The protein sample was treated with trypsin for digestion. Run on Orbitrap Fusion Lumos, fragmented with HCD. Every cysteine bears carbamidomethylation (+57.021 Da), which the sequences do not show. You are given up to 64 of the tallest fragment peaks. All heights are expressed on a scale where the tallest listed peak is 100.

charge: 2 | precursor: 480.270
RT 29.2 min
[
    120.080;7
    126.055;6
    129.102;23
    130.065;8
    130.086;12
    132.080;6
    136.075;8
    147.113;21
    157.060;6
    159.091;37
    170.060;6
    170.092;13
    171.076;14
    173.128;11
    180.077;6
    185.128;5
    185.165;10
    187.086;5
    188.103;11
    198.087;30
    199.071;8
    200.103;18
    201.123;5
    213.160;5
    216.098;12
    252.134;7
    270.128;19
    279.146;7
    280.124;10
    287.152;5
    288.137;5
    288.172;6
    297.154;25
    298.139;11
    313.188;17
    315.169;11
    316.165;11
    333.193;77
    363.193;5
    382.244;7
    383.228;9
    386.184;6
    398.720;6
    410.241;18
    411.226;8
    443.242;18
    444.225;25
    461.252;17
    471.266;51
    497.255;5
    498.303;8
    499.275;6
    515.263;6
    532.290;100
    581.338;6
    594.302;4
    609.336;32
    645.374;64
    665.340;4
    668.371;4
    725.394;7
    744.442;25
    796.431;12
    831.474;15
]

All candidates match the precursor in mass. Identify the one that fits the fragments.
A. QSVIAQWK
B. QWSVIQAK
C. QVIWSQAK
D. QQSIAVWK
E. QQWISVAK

Choice A (QSVIAQWK). Matched b and y ions per candidate: 9 for A, 2 for B, 2 for C, 3 for D and 2 for E.

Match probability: 99%
Fragment annotation: 129.102 [y_1-H2O]; 130.086 [y_1-NH3]; 147.113 [y_1]; 159.091 [immonium W]; 185.128 [internal-IA]; 185.165 [internal-VI-CO]; 188.103 [a_2]; 198.087 [b_2-H2O]; 199.071 [b_2-NH3]; 200.103 [internal-AQ]; 213.160 [internal-VI]; 216.098 [b_2]; 297.154 [b_3-H2O]; 298.139 [b_3-NH3]; 313.188 [internal-IAQ]; 315.169 [b_3]; 316.165 [y_2-NH3]; 333.193 [y_2]; 386.184 [internal-AQW]; 410.241 [b_4-H2O]; 411.226 [b_4-NH3]; 443.242 [y_3-H2O]; 444.225 [y_3-NH3]; 461.252 [y_3]; 471.266 [precursor-H2O++]; 515.263 [y_4-NH3]; 532.290 [y_4]; 609.336 [b_6-H2O]; 645.374 [y_5]; 744.442 [y_6]; 831.474 [y_7]